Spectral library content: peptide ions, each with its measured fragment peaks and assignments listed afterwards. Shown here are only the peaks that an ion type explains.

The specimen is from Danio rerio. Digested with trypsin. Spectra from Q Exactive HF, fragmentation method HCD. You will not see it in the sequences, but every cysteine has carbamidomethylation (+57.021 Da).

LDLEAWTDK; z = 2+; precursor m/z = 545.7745
1. 147.113: 247 [y1]
2. 159.091: 256 [imm. W]
3. 201.123: 840 [a2]
4. 229.119: 695 [b2]
5. 258.123: 267 [int. AW]
6. 363.188: 503 [y3]
7. 549.272: 484 [y4]
8. 620.303: 842 [y5]
9. 749.346: 410 [y6]
10. 844.417: 279 [y7-H2O]
11. 862.422: 999 [y7]
12. 977.456: 844 [y8]
Confidence: confident, 99%